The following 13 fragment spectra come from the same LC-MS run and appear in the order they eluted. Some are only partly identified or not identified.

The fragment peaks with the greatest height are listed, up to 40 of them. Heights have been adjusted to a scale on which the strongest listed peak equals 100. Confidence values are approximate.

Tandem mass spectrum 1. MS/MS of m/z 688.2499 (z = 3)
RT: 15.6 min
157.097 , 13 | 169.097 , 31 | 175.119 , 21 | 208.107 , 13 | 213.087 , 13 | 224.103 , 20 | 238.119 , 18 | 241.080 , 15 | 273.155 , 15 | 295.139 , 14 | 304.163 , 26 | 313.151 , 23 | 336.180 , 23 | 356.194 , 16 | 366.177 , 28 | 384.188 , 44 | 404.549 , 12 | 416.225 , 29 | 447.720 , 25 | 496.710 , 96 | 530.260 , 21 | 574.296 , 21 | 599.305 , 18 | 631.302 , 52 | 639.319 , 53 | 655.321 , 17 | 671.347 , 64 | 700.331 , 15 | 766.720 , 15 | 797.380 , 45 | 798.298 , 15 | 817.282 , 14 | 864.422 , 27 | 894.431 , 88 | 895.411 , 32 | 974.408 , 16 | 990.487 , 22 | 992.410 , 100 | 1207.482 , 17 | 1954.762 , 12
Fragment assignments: 175.119 [y(1) +R]; 416.225 [y(4) +PGS]; 574.296 [y(6) +GT]; 671.347 [y(7) +P]; 336.180 [y(7)²⁺]; 992.410 [y(10) +PGS[+79.9663]]; 496.710 [y(10)²⁺]; 817.282 [b(7)]; 797.380 [y(9)-H3PO4]; 894.431 [y(10)-H3PO4]; 974.408 [y(10)-H2O]; 447.720 [y(10)-H3PO4²⁺]; 313.151 [GTPG internal]
Assignment: SGERSGY[+79.9663]SS[+79.9663]PGS[+79.9663]PGTPGSR (doubtful); S[+79.9663]GERSGYSS[+79.9663]PGS[+79.9663]PGTPGSR (doubtful); SGERS[+79.9663]GYSS[+79.9663]PGS[+79.9663]PGTPGSR (doubtful); SGERSGY[+79.9663]S[+79.9663]SPGS[+79.9663]PGTPGSR (doubtful)
These differ only in where the modification sits.

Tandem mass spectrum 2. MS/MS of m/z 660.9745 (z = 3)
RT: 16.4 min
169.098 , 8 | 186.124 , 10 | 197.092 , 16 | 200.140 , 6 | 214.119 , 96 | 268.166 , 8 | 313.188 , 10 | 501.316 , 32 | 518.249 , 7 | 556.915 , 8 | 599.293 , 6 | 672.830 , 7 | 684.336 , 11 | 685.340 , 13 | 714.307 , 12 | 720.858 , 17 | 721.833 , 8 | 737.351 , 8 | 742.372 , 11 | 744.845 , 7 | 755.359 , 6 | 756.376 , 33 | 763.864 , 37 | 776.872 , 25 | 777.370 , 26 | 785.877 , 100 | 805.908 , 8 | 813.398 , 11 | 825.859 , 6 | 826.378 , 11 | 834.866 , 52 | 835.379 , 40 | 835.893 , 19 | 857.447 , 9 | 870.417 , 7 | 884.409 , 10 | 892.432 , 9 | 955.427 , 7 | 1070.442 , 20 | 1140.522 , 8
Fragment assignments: 955.427 [y(8)]; 834.866 [y(14)²⁺]; 556.915 [y(14)³⁺]; 884.409 [y(15)²⁺ +V]; 214.119 [b(2) +VN]; 313.188 [b(3) +V]; 755.359 [b(7)]; 857.447 [y(8)-H3PO4]; 672.830 [y(12)-H3PO4²⁺]; 785.877 [y(14)-H3PO4²⁺]; 825.859 [y(14)-H2O²⁺]; 892.432 [y(16)-H3PO4²⁺]; 197.092 [b(2)-NH3]; 737.351 [b(7)-H2O]; 186.124 [a(2)]; 714.307 [PEESRN[+0.9840] internal]
Assignment: VNVPEESRN[+0.9840]GETSPRT[+79.9663]K (doubtful)

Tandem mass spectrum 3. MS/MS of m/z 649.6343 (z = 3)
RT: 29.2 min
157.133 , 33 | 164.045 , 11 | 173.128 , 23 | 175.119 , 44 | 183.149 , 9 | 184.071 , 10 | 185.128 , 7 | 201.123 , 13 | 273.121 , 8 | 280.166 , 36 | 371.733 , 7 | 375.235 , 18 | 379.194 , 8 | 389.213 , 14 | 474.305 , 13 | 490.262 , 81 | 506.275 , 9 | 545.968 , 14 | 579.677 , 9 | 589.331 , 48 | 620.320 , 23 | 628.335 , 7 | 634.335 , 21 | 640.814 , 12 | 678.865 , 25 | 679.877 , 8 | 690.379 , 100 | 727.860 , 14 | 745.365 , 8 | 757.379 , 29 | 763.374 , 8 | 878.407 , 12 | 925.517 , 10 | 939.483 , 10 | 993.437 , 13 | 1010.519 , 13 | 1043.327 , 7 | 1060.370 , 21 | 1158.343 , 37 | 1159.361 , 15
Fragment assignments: 175.119 [y(1) +R]; 371.733 [y(6)²⁺]; 727.860 [y(13)²⁺]; 925.517 [y(9)-H3PO4]; 628.335 [y(12)-H3PO4²⁺]; 678.865 [y(13)-H3PO4²⁺]; 184.071 [b(3)-H3PO4]
Assignment: GGS[+79.9663]PLTTTQGGS[+79.9663]PTKLQR as its M+1 isotope (leaning)

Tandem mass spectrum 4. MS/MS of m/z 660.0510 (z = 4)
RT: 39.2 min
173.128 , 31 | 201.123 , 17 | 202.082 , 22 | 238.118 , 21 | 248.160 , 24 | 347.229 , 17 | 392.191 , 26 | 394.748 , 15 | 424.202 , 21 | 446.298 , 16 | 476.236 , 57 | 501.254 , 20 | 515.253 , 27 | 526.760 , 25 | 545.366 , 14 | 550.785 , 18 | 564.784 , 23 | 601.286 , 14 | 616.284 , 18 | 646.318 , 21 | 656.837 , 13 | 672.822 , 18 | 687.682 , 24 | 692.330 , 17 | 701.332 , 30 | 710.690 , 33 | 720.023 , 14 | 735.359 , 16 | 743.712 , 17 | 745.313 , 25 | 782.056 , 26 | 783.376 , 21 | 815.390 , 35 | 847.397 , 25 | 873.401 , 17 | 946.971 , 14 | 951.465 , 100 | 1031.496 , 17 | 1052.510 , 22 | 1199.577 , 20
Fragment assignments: 646.318 [y(5)]; 783.376 [y(6) +H]; 392.191 [y(6)²⁺]; 951.465 [y(8) +PA]; 476.236 [y(8)²⁺]; 1052.510 [y(9) +T]; 526.760 [y(9)²⁺]; 1199.577 [y(10) +F]; 656.837 [y(11)²⁺ +I]; 202.082 [b(2) +NS]
Assignment: NSSPRS[+79.9663]PTNSSEIFTPAHEENVR as its M+1 isotope (doubtful); NSS[+79.9663]PRSPTNSSEIFTPAHEENVR as its M+1 isotope (doubtful); NSSPRSPTNS[+79.9663]SEIFTPAHEENVR as its M+1 isotope (doubtful); NSSPRSPTNSS[+79.9663]EIFTPAHEENVR as its M+1 isotope (doubtful)
These differ only in where the modification sits.

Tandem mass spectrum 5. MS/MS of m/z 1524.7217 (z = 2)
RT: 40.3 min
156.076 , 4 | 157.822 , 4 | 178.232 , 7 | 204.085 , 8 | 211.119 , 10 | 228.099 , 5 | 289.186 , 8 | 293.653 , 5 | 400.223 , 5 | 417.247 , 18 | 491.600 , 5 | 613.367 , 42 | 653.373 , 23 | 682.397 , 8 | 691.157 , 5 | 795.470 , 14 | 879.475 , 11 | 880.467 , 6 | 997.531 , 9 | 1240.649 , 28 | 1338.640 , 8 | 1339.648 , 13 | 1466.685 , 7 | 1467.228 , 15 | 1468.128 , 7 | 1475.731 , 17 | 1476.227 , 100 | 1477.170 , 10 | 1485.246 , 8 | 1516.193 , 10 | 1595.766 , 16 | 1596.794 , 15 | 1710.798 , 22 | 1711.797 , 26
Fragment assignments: 289.186 [y(3) +AAK]; 417.247 [y(4) +Q]; 613.367 [y(6) +PV]; 1338.640 [y(13)]; 653.373 [b(6)]; 879.475 [b(8) +PE]; 1339.648 [b(13)]; 1595.766 [b(15) +QQ]; 1710.798 [b(16) +N[+0.9840]]; 400.223 [y(4)-NH3]; 682.397 [y(7)-H2O]; 795.470 [y(8)-H2O]; 997.531 [y(10)-H2O]; 1240.649 [y(13)-H3PO4]; 211.119 [b(2)-NH3]; 1475.731 [parent-H3PO4²⁺]; 1516.193 [parent-NH3²⁺]; 1711.797 [b(16) M+1]
Assignment: ARPSQLPEQSSSAQQN[+0.9840]GS[+79.9663]VSDISPVQAAK (leaning); ARPSQLPEQSSSAQQNGSVSDIS[+79.9663]PVQAAK as its M+1 isotope (doubtful)
Protein: Kinesin-like protein KIF2A (Kif2a, P28740)
Protein positions: 117-145

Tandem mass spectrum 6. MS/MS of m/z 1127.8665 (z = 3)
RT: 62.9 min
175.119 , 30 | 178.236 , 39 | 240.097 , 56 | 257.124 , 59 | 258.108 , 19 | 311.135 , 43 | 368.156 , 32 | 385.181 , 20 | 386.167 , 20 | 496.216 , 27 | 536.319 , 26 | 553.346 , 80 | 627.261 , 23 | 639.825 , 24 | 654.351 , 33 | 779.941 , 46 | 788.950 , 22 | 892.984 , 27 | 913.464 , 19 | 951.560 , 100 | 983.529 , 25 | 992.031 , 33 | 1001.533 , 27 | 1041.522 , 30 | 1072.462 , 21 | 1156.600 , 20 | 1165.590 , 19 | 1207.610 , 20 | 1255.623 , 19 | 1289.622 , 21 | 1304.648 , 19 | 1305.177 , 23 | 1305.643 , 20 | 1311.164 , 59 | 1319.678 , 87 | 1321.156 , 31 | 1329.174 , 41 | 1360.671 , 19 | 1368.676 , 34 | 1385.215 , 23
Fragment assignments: 175.119 [y(1) +R]; 553.346 [y(5)]; 951.560 [y(9)]; 1255.623 [y(24)²⁺]; 1368.676 [y(26)²⁺ +PE]; 258.108 [b(2) +EQ]; 386.167 [b(4) +AG]; 536.319 [y(5)-NH3]; 1289.622 [y(12)-NH3]; 779.941 [y(15)-H3PO4²⁺]; 892.984 [y(17)-H3PO4²⁺]; 992.031 [y(19)-H3PO4²⁺]; 1319.678 [y(26)-H3PO4²⁺]; 240.097 [b(2)-H2O]; 311.135 [b(3)-H2O]; 368.156 [b(4)-H2O]; 496.216 [b(5)-H2O]; 627.261 [b(6)-H2O]; 257.124 [QAG internal]; 385.181 [QAGQ internal]
Assignment: EQAGQMPETAAGEPTPEPPRTSS[+79.9663]PTSLPPLAR as its M+1 isotope (leaning); EQAGQMPETAAGEPTPEPPRTS[+79.9663]SPTSLPPLAR as its M+1 isotope (doubtful); EQAGQMPETAAGEPTPEPPRT[+79.9663]SSPTSLPPLAR as its M+1 isotope (doubtful)
These differ only in where the modification sits.
Protein: Eukaryotic translation initiation factor 4 gamma 3 (Eif4g3, Q80XI3)
Protein positions: 245-276

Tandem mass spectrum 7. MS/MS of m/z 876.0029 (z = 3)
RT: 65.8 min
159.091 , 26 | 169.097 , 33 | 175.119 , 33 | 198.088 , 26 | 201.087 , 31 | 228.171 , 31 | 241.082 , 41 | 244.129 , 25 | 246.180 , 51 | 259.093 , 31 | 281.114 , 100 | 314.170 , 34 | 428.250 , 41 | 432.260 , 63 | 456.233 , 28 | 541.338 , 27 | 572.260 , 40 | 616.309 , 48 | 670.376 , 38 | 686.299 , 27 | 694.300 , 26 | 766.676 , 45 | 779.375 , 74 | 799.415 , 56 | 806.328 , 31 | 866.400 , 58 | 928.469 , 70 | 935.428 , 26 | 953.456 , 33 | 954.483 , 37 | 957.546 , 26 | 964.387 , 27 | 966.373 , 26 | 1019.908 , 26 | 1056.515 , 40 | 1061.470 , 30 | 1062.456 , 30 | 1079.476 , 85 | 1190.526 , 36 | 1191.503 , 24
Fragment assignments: 246.180 [y(2) +VK]; 432.260 [y(3) +W]; 964.387 [y(7)]; 228.171 [b(2) +KV]; 428.250 [b(4) +AE]; 541.338 [b(5) +L]; 670.376 [b(6) +E]; 799.415 [b(7) +E]; 928.469 [b(8) +E]; 1056.515 [b(9) +Q]; 616.309 [y(5)-H3PO4]; 779.375 [y(6)-H3PO4]; 866.400 [y(7)-H3PO4]; 201.087 [AE internal]; 241.082 [EE-H2O internal]; 259.093 [EE internal]; 314.170 [AEL internal]; 159.091 [W immonium]
Assignment: KVAELEEEQS[+79.9663]QGS[+79.9663]SSYS[+79.9663]DWVK (tentative); KVAELEEEQS[+79.9663]QGSS[+79.9663]SYS[+79.9663]DWVK (doubtful); KVAELEEEQSQGS[+79.9663]S[+79.9663]SYS[+79.9663]DWVK (doubtful)
These differ only in where the modification sits.
Protein: Microtubule-associated protein 1A (Map1a, Q9QYR6)
Protein positions: 105-125

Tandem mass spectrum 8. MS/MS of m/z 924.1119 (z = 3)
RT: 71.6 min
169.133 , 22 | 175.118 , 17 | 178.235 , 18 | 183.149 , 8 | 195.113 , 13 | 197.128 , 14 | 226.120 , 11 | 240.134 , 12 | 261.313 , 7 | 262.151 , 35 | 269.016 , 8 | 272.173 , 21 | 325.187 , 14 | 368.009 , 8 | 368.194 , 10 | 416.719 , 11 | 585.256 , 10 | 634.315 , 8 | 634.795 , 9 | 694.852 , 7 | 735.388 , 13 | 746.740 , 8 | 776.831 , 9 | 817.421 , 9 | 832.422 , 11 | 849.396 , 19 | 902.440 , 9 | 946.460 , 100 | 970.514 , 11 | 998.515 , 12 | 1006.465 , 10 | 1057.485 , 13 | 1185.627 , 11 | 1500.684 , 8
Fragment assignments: 175.118 [y(1) +R]; 262.151 [y(2) +S]; 634.315 [y(6)]; 849.396 [y(9) +GGT]; 946.460 [y(10) +P]; 1057.485 [y(11)-NH3]; 325.187 [PVQ internal]
Assignment: AS[+79.9663]SLNFLNKSVEEPVQPGGTGLSDSR as its M+1 isotope (doubtful); ASS[+79.9663]LNFLNKSVEEPVQPGGTGLSDSR as its M+1 isotope (doubtful); ASSLNFLNKS[+79.9663]VEEPVQPGGTGLSDSR as its M+1 isotope (doubtful)
These differ only in where the modification sits.

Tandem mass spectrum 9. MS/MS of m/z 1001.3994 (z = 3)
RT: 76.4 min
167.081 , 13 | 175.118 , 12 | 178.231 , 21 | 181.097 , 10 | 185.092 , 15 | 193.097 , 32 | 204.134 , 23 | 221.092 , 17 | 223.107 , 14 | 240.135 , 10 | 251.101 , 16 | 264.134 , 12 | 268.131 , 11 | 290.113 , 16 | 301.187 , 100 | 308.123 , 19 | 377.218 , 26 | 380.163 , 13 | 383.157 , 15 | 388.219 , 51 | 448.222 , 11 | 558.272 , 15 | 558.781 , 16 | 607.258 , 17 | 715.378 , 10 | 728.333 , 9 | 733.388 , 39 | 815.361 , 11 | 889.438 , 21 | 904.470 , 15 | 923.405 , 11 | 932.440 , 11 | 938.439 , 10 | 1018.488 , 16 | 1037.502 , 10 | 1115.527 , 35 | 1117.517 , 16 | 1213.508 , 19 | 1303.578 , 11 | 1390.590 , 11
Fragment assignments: 204.134 [y(2) +GK]; 301.187 [y(3) +P]; 388.219 [y(4) +S]; 733.388 [y(7) +PTF]; 1213.508 [y(11)]; 607.258 [y(11)²⁺]; 221.092 [b(2) +GY]; 308.123 [b(3) +S]; 715.378 [y(7)-H2O]; 932.440 [y(9)-NH3]; 1018.488 [y(10)-H3PO4]; 1115.527 [y(11)-H3PO4]; 558.272 [y(11)-H3PO4²⁺]; 290.113 [b(3)-H2O]; 193.097 [a(2)]; 167.081 [SP-H2O internal]; 185.092 [SP internal]; 223.107 [YS-CO internal]; 251.101 [YS internal]
Assignment: GYSYFT[+79.9663]GSSPPLS[+79.9663]PSTPS[+79.9663]ESPTFSPGK (doubtful); GYSYFT[+79.9663]GSS[+79.9663]PPLSPSTPS[+79.9663]ESPTFSPGK (doubtful); GYSY[+79.9663]FTGSSPPLS[+79.9663]PSTPS[+79.9663]ESPTFSPGK (doubtful); GYSY[+79.9663]FTGSS[+79.9663]PPLSPSTPS[+79.9663]ESPTFSPGK (doubtful)
These differ only in where the modification sits.

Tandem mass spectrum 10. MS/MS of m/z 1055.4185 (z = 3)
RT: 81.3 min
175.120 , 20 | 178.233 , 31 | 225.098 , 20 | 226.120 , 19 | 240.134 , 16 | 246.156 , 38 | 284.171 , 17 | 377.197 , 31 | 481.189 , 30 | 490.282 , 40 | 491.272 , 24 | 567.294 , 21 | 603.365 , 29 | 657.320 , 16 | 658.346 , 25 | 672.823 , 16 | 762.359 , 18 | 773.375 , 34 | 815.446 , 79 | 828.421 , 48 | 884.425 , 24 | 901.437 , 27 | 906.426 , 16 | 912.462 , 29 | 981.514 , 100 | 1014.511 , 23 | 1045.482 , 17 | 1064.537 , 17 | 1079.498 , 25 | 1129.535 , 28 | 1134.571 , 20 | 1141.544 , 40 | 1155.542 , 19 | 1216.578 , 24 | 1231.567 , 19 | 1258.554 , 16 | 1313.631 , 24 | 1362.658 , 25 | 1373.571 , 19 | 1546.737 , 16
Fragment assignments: 175.120 [y(1) +R]; 246.156 [y(2) +A]; 377.197 [y(3) +M]; 490.282 [y(4) +L]; 603.365 [y(5) +L]; 815.446 [y(7) +PD]; 1079.498 [y(9) +PS[+79.9663]]; 481.189 [b(4)]; 762.359 [b(7) +PLA]; 981.514 [y(9)-H3PO4]
Assignment: DMPHPLAGSS[+79.9663]SEEAVGGDST[+79.9663]PS[+79.9663]PDLLMAR (doubtful); DMPHPLAGSSS[+79.9663]EEAVGGDST[+79.9663]PS[+79.9663]PDLLMAR (doubtful); DMPHPLAGSS[+79.9663]SEEAVGGDS[+79.9663]TPS[+79.9663]PDLLMAR (doubtful); DMPHPLAGSSS[+79.9663]EEAVGGDS[+79.9663]TPS[+79.9663]PDLLMAR (doubtful)
These differ only in where the modification sits.

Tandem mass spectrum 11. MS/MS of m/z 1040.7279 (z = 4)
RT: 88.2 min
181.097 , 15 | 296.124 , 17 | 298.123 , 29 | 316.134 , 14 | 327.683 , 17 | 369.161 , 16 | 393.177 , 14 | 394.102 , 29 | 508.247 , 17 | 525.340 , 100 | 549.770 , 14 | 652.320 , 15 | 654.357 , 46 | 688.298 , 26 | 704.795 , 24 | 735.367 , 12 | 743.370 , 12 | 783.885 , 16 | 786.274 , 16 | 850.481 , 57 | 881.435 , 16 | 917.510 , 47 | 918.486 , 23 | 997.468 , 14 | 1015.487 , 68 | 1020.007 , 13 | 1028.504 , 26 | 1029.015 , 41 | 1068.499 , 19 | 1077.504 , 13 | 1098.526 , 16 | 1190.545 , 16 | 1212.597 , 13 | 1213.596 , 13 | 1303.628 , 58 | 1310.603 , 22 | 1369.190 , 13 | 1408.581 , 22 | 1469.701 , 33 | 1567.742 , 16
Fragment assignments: 525.340 [y(5)]; 1015.487 [y(9)]; 508.247 [y(9)²⁺]; 1408.581 [y(12) +PDT[+79.9663]]; 704.795 [y(12)²⁺]; 1303.628 [b(12)]; 652.320 [b(12)²⁺]; 1077.504 [b(20)²⁺]; 917.510 [y(9)-H3PO4]; 997.468 [y(9)-H2O]; 1098.526 [y(10)-H3PO4]; 549.770 [y(10)-H3PO4²⁺]; 1310.603 [y(12)-H3PO4]; 1469.701 [b(14)-H3PO4]; 783.885 [b(15)-H3PO4²⁺]; 1028.504 [b(20)-H3PO4²⁺]; 1068.499 [b(20)-H2O²⁺]; 298.123 [PMS-H2O internal]; 316.134 [PMS internal]; 394.102 [PDT[+79.9663] internal]
Assignment: IPQEPRPSPEGDPS[+79.9663]PPPPPTPMSALVPDT[+79.9663]PPDT[+79.9663]PPALK (tentative)

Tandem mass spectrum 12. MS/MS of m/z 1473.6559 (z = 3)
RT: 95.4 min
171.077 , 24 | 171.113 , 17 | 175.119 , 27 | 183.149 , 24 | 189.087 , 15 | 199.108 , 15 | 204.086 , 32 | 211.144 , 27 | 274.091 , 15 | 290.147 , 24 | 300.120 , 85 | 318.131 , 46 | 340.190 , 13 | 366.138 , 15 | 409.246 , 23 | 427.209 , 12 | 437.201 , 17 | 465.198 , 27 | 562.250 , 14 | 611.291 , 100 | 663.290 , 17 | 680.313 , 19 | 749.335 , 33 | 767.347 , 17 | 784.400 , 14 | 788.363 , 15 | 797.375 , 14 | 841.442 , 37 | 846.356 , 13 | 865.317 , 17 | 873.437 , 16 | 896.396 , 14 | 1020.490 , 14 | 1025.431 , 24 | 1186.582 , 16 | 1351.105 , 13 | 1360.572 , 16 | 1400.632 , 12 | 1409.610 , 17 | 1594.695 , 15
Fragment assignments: 175.119 [y(1) +R]; 290.147 [y(2) +D]; 427.209 [y(3) +H]; 611.291 [y(5) +PS]; 865.317 [y(7) +SS[+79.9663]]; 846.356 [y(14)²⁺]; 189.087 [b(2) +TS]; 318.131 [b(3) +E]; 465.198 [b(4) +F]; 562.250 [b(5) +P]; 663.290 [b(6) +T]; 873.437 [b(8) +PL]; 1020.490 [b(9) +F]; 680.313 [y(6)-H3PO4]; 767.347 [y(7)-H3PO4]; 896.396 [y(8)-H3PO4]; 1025.431 [y(9)-H3PO4]; 797.375 [y(14)-H3PO4²⁺]; 1360.572 [y(25)-H3PO4²⁺]; 171.077 [b(2)-H2O]; 300.120 [b(3)-H2O]; 437.201 [a(4)]; 171.113 [VA internal]; 183.149 [PL-CO internal]; 199.108 [PT internal]; 211.144 [PL internal]; 340.190 [PLE internal]; 409.246 [PTPL internal]
Assignment: TSEFPTPLFSGPLEPVAC[+57.0215]GSVISEGS[+79.9663]PLTEQEESS[+79.9663]PSHDR as its M+1 isotope (doubtful); TSEFPTPLFS[+79.9663]GPLEPVAC[+57.0215]GSVISEGSPLTEQEESS[+79.9663]PSHDR as its M+1 isotope (doubtful); TSEFPTPLFSGPLEPVAC[+57.0215]GS[+79.9663]VISEGSPLTEQEESS[+79.9663]PSHDR as its M+1 isotope (doubtful); TSEFPTPLFSGPLEPVAC[+57.0215]GSVIS[+79.9663]EGSPLTEQEESS[+79.9663]PSHDR as its M+1 isotope (doubtful)
These differ only in where the modification sits.
Protein: SRSF protein kinase 2 (Srpk2, O54781)
Protein positions: 443-482

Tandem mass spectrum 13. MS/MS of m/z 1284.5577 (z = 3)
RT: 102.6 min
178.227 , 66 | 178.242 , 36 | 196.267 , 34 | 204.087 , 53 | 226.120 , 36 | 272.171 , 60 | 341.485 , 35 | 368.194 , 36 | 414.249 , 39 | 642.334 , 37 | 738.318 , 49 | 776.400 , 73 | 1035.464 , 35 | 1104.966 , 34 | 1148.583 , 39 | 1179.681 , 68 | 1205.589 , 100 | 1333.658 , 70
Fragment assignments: 272.171 [y(2) +PR]; 414.249 [y(4) +AA]; 776.400 [y(7) +SFQ]; 1148.583 [y(11)]; 1205.589 [y(12) +G]; 1333.658 [y(14) +GA]; 226.120 [PQ internal]; 368.194 [QAAP internal]
Assignment: EDAGTQAGAQAC[+57.0215]VSVAVS[+79.9663]PMS[+79.9663]PQDGAGGPAFSFQAAPR as its M+1 isotope (doubtful); EDAGT[+79.9663]QAGAQAC[+57.0215]VSVAVSPMS[+79.9663]PQDGAGGPAFSFQAAPR as its M+1 isotope (doubtful); EDAGT[+79.9663]QAGAQAC[+57.0215]VSVAVS[+79.9663]PMSPQDGAGGPAFSFQAAPR as its M+1 isotope (doubtful); EDAGTQAGAQAC[+57.0215]VS[+79.9663]VAVSPMS[+79.9663]PQDGAGGPAFSFQAAPR as its M+1 isotope (doubtful)
These differ only in where the modification sits.

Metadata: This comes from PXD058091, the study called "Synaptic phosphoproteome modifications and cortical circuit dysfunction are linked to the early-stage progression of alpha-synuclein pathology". Source species: Mus musculus. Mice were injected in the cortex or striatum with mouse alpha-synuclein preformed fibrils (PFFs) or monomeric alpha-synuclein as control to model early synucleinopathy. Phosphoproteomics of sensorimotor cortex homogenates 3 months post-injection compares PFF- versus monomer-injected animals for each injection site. Sample details: strain: C57; material: sensorimotor cortex homogenate; treatment: monomeric alpha-synuclein (control); time: 3 months post-injection; extract: phosphopeptide enrichment (PolyMAC). The proteins underwent trypsin digestion. The instrument was Orbitrap Fusion Lumos, and the fragmentation method was HCD.